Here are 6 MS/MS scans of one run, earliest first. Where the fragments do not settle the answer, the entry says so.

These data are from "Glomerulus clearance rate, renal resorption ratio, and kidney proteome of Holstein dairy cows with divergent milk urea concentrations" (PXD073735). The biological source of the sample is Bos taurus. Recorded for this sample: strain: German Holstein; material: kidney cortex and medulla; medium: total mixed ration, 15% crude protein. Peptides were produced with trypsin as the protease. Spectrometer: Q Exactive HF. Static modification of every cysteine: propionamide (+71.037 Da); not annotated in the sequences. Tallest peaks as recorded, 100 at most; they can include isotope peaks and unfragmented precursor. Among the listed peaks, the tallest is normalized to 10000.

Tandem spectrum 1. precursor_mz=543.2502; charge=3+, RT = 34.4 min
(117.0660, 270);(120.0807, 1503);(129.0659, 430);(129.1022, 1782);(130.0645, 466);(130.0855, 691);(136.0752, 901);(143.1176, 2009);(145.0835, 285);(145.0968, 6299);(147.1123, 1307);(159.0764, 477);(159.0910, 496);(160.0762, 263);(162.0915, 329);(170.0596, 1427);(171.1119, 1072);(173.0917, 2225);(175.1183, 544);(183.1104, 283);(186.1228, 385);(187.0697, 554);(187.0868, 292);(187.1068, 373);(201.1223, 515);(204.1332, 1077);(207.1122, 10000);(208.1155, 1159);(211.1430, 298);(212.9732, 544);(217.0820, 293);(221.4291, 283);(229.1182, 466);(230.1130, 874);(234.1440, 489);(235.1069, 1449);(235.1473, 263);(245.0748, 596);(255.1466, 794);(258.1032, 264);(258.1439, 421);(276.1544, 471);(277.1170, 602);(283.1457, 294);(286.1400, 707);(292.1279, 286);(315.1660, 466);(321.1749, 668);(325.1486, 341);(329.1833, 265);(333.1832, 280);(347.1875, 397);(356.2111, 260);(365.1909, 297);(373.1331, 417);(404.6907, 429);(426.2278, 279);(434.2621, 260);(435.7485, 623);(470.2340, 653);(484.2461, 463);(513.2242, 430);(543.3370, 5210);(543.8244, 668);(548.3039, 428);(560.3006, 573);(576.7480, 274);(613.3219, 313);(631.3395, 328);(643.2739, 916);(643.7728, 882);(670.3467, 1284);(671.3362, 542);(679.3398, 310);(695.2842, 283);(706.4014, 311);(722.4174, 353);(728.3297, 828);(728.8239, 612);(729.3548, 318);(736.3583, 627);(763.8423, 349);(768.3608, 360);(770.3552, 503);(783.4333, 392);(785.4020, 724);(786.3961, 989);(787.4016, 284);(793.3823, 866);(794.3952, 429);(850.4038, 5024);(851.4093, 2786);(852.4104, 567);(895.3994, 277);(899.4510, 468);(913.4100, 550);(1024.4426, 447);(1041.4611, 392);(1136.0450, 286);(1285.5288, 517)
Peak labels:
| m/z | ion |
|---|---|
| 129.1022 | y1-H2O+ |
| 130.0855 | y1-NH3+ |
| 145.0968 | a2+ |
| 147.1123 | y1+ |
| 159.0910 | immonium W |
| 173.0917 | b2+ |
| 186.1228 | y2-H2O+ |
| 187.1068 | y2-NH3+ |
| 204.1332 | y2+ |
| 230.1130 | b3+ |
| 286.1400 | internal-GID |
| 315.1660 | y3-H2O+ |
| 373.1331 | internal-DEQ |
| 470.2340 | y4+ |
| 576.7480 | y9-H2O++ |
| 643.2739 | y10++ |
| 643.7728 | y10++ isotope |
| 728.3297 | y12++ |
| 763.8423 | y13++ |
| 770.3552 | y6+ |
| 895.3994 | y7-H2O+ |
| 913.4100 | y7+ |
| 1024.4426 | y8-NH3+ |
| 1041.4611 | y8+ |
| 1285.5288 | y10+ |
Plausible peptides:
#1 TAGIDEQE[+14.0157]NWHEGK [85%]
Error: +0.8 ppm
From protein: Cytosol aminopeptidase (LAP3, P00727)
Order not shown by the fragments: D5-E6, N9-W10, H11-E12

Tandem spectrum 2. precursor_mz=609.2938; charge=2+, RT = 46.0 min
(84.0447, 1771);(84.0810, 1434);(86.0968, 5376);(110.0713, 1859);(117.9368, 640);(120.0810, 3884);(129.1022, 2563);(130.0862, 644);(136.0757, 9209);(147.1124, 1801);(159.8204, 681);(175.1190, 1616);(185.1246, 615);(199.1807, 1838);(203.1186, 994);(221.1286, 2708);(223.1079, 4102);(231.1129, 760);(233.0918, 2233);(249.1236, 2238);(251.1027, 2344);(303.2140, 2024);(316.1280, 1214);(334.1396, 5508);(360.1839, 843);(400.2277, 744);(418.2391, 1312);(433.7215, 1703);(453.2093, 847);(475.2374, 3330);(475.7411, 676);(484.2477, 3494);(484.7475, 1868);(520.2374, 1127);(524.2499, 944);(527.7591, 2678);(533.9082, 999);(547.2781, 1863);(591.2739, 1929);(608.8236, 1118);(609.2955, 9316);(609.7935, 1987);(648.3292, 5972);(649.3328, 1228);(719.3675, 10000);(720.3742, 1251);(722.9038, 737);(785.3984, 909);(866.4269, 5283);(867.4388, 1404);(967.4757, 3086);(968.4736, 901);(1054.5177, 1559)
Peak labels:
| m/z | ion |
|---|---|
| 84.0447 | immonium E-H2O |
| 84.0810 | immonium K-NH3 |
| 120.0810 | immonium F |
| 129.1022 | y1-H2O+ |
| 130.0862 | y1-NH3+ |
| 136.0757 | immonium Y |
| 147.1124 | y1+ |
| 221.1286 | internal-TF-CO |
| 223.1079 | a2+ |
| 231.1129 | internal-TF-H2O |
| 233.0918 | b2-H2O+ |
| 249.1236 | internal-TF |
| 251.1027 | b2+ |
| 303.2140 | y2+ |
| 334.1396 | b3-H2O+ |
| 360.1839 | y6++ |
| 400.2277 | y3-H2O+ |
| 418.2391 | y3+ |
| 433.7215 | y7++ |
| 475.2374 | y8-H2O++ |
| 475.7411 | y8-H2O++ isotope |
| 484.2477 | y8++ |
| 484.7475 | y8++ isotope |
| 527.7591 | y9++ |
| 547.2781 | y4+ |
| 609.2955 | precursor++ |
| 609.7935 | precursor++ isotope |
| 648.3292 | y5+ |
| 649.3328 | y5+ isotope |
| 719.3675 | y6+ |
| 720.3742 | y6+ isotope |
| 866.4269 | y7+ |
| 967.4757 | y8+ |
| 968.4736 | y8+ isotope |
| 1054.5177 | y9+ |
Plausible peptides:
#1 YSTFATEDRK [99%]
Error: +0.5 ppm
From protein: Enoyl-CoA hydratase, mitochondrial (ECHS1, Q58DM8)
Order not shown by the fragments: none

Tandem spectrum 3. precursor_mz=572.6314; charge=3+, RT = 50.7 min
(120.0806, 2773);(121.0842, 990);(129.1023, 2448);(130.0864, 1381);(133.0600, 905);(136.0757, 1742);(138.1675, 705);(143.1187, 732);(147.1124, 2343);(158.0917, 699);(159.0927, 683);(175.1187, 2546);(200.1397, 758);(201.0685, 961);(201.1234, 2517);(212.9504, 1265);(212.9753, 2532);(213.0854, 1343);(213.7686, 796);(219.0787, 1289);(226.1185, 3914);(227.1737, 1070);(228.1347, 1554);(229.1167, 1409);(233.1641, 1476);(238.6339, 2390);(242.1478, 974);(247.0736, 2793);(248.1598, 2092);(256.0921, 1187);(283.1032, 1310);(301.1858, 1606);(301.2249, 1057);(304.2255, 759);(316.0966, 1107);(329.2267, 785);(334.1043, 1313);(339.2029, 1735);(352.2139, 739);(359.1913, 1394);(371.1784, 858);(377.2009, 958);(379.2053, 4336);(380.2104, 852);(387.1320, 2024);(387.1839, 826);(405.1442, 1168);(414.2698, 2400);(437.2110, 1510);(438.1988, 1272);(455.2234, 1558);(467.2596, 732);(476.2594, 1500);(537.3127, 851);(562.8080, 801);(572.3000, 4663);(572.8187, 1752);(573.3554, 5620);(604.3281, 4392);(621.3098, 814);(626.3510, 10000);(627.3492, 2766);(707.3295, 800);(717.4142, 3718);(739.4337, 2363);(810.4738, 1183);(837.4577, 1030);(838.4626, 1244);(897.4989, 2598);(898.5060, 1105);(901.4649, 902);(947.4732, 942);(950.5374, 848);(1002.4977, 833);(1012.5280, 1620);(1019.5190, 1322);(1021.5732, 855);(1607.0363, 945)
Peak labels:
| m/z | ion |
|---|---|
| 129.1023 | y1-H2O+ |
| 130.0864 | y1-NH3+ |
| 147.1124 | y1+ |
| 213.0854 | b2-NH3+ |
| 248.1598 | y2+ |
| 339.2029 | internal-PQI |
| 359.1913 | y3-H2O+ |
| 377.2009 | y3+ |
| 437.2110 | b4-H2O+ |
| 438.1988 | b4-NH3+ |
| 455.2234 | b4+ |
| 467.2596 | internal-PQIQ |
| 572.3000 | precursor+++ |
| 604.3281 | y5+ |
| 717.4142 | y6+ |
| 1002.4977 | y9-NH3+ |
| 1019.5190 | y9+ |
Plausible peptides:
#1 QTPQIQGNMINLETK at M+1 [99%]
From protein: Solute carrier family 15 member 2 (SLC15A2, A0AAA9TAB7)
Order not shown by the fragments: Q1-Q4, I5-Q6, G7-M9, N11-L12

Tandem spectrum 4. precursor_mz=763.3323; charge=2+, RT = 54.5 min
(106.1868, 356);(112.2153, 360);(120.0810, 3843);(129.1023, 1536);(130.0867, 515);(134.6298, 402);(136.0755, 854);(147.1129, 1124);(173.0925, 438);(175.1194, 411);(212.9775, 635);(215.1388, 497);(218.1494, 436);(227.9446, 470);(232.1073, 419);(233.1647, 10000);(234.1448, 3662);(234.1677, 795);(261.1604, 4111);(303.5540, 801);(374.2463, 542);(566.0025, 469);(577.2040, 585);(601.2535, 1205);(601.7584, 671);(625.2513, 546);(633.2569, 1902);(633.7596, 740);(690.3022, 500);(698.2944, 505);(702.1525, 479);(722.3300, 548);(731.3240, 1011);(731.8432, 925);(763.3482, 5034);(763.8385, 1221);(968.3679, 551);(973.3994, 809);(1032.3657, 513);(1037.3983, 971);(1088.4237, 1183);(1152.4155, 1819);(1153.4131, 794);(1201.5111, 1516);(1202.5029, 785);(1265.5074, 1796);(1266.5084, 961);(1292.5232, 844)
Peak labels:
| m/z | ion |
|---|---|
| 120.0810 | immonium F |
| 129.1023 | y1-H2O+ |
| 130.0867 | y1-NH3+ |
| 147.1129 | y1+ |
| 233.1647 | a2+ |
| 234.1448 | y2+ |
| 234.1677 | a2+ isotope |
| 261.1604 | b2+ |
| 374.2463 | b3+ |
| 625.2513 | y5+ |
| 633.2569 | y10++ |
| 633.7596 | y10++ isotope |
| 973.3994 | y8-CH4SO+ |
| 1037.3983 | y8+ |
| 1088.4237 | y9-CH4SO+ |
| 1152.4155 | y9+ |
| 1153.4131 | y9+ isotope |
| 1201.5111 | y10-CH4SO+ |
| 1265.5074 | y10+ |
| 1266.5084 | y10+ isotope |
| 1292.5232 | b10+ |
Plausible peptides:
#1 FILDGW[+31.9898]HEM[+15.9949]DSK [85%]
Error: -3.6 ppm
Order not shown by the fragments: F1-I2, G5-H7, E8-D10

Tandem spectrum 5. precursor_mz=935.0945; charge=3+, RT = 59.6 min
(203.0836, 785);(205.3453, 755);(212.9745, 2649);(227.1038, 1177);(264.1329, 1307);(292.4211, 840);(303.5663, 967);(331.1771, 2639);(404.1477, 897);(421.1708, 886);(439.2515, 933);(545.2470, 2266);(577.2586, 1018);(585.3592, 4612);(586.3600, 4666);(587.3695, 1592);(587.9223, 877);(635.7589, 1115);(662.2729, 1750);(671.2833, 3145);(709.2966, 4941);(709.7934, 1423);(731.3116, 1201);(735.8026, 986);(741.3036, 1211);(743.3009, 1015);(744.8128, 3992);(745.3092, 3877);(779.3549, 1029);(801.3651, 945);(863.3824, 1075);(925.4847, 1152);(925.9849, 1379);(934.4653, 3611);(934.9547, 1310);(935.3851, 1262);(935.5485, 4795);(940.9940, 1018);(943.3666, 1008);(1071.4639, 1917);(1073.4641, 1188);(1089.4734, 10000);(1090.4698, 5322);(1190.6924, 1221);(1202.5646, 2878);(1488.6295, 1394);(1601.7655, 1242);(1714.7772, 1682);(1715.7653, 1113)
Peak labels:
| m/z | ion |
|---|---|
| 227.1038 | internal-PE |
| 331.1771 | y2-H2O+ |
| 545.2470 | y8++ |
| 635.7589 | b11-H2O++ |
| 709.2966 | b12++ |
| 709.7934 | b12++ isotope |
| 735.8026 | b13-H2O++ |
| 741.3036 | internal-PEEQEQ |
| 744.8128 | b13++ |
| 745.3092 | b13++ isotope |
| 801.3651 | b14++ |
| 863.3824 | y6+ |
| 1071.4639 | y8-H2O+ |
| 1073.4641 | b8+ |
| 1089.4734 | y8+ |
| 1090.4698 | y8+ isotope |
| 1202.5646 | y9+ |
| 1488.6295 | b13+ |
| 1714.7772 | b15+ |
Plausible peptides:
#1 FPTLEHCCTGGEALLPEEQEQW[+15.9949]K [40%]

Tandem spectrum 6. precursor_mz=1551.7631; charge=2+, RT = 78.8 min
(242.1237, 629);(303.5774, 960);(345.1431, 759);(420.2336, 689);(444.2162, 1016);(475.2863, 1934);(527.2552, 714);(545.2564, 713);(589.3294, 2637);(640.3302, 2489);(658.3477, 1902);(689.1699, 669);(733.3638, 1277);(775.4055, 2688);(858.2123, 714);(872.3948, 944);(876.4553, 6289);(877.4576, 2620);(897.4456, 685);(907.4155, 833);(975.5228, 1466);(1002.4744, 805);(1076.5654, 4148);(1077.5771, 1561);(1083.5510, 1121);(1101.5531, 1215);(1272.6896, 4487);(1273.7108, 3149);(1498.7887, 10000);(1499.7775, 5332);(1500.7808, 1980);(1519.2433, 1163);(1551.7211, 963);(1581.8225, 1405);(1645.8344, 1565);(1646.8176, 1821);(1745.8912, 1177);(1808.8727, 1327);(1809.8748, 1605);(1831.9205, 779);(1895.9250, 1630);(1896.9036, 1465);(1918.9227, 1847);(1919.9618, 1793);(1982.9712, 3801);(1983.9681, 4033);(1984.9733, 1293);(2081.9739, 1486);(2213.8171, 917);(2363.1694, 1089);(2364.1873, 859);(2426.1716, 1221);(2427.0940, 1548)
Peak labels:
| m/z | ion |
|---|---|
| 345.1431 | b4-H2O+ |
| 475.2863 | y5+ |
| 545.2564 | b6-H2O+ |
| 589.3294 | y6+ |
| 658.3477 | b7-H2O+ |
| 733.3638 | b8+ |
| 775.4055 | y7+ |
| 876.4553 | y8+ |
| 877.4576 | y8+ isotope |
| 907.4155 | b9+ |
| 975.5228 | y9+ |
| 1076.5654 | y10+ |
| 1077.5771 | y10+ isotope |
| 1101.5531 | b11-H2O+ |
| 1272.6896 | y12+ |
| 1498.7887 | y14+ |
| 1581.8225 | y15-CH4SO+ |
| 1645.8344 | y15+ |
| 1808.8727 | y16+ |
| 1809.8748 | y16+ isotope |
| 1831.9205 | y17-CH4SO+ |
| 1895.9250 | y17+ |
| 1982.9712 | y18+ |
| 1983.9681 | y18+ isotope |
| 1984.9733 | y18+ 2nd isotope |
| 2426.1716 | y22+ |
Plausible peptides:
#1 SSSTVTLGCLVSSYM[+15.9949]PEPVTVTWNSGALK at M+1 [99%]
Order not shown by the fragments: S1-L7, L10-V11, P16-E17, P18-V19, S25-K29